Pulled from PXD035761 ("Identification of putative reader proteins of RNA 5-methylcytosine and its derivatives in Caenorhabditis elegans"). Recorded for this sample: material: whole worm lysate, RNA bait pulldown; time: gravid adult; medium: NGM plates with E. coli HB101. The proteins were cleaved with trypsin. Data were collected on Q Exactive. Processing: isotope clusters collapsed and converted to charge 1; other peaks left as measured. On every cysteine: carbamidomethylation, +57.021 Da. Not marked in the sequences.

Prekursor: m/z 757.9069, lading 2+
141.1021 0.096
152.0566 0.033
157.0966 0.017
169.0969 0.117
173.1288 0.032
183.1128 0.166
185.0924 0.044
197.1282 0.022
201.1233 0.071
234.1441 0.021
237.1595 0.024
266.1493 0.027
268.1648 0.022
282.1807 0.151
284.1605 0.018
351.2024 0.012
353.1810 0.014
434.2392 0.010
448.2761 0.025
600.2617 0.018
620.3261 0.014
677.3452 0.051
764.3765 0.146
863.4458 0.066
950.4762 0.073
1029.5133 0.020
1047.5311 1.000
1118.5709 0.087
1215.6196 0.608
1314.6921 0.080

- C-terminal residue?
  Lysine, K.

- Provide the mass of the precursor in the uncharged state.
  1513.799 Da, the result of (m/z minus 1.00728) times 2.

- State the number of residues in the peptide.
  Number of residues: 16.

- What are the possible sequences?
  VTVPAPSVSGGDTLSK 99%

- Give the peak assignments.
  141.1021 is PA-CO internal, 157.0966 is PS-CO internal, 169.0969 is PA internal, 173.1288 is a2, 183.1128 is b2-H2O, 185.0924 is PS internal, 197.1282 is VP internal, 201.1233 is b2, 234.1441 is y2, 266.1493 is PAP internal, 268.1648 is VPA internal, 282.1807 is b3-H2O, 284.1605 is PSV internal, 353.1810 is PAPS internal, 448.2761 is y4, 620.3261 is y6, 677.3452 is y7, 764.3765 is y8, 863.4458 is y9, 950.4762 is y10, 1029.5133 is y11-H2O, 1047.5311 is y11, 1118.5709 is y12, 1215.6196 is y13, 1314.6921 is y14